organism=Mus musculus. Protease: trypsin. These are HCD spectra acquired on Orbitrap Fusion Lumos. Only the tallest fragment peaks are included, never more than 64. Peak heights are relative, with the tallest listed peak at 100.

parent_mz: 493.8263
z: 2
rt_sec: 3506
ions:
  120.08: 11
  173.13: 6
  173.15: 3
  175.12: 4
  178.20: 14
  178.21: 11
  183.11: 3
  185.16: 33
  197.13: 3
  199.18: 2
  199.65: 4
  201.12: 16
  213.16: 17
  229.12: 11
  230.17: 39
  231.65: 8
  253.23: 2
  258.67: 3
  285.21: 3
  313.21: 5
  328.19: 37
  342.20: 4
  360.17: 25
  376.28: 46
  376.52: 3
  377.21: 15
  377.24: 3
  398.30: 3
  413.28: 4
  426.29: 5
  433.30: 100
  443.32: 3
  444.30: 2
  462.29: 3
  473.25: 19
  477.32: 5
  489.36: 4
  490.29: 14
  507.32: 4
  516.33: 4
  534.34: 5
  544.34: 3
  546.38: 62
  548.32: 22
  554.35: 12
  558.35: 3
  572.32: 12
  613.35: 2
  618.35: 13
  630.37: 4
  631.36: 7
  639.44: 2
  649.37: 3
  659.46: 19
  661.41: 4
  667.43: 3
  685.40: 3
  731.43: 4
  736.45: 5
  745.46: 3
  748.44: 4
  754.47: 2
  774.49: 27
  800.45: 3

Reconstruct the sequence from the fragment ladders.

Precursor m/z 493.8263, charge 2+, neutral mass 985.638 Da.

With water plus a proton (19.018) as the starting point, the y ladder from the C-terminus reads:
y1 376.28: +357.26 = K(+229.16)
y2 433.30: +57.02 = G
y3 546.38: +113.08 = L/I
y4 659.46: +113.08 = L/I
y5 774.49: +115.03 = D
How far from the last y ion to MH+? 212.16 = maybe L/I + V; order not shown

From the N-terminus, the b series, with one proton (1.007) as its origin:
b2 213.16: +212.15 = maybe L/I + V; order not shown
b3 328.19: +115.03 = D
b5 554.35: +226.16 = perhaps L/I + L/I
From the last b ion up to MH+ less water: 414.28 = maybe G + K(+229.16); order not shown

Combined: [212.15 Da]DLLGK[TMT6plex]. These steps give only the mass of each gap. Each L may be isoleucine.

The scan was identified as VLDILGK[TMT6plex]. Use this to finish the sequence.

212.15 Da is VL, whose residues add up to 212.152.
The peptide's calculated mass is 985.637 Da.

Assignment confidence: 0.95
What each peak is:
185.16  a2
201.12  internal-LD-CO
213.16  b2
229.12  internal-LD
230.17  whole tag
328.19  b3
342.20  internal-LDI
376.28  y1
433.30  y2
546.38  y3
554.35  b5
659.46  y4
774.49  y5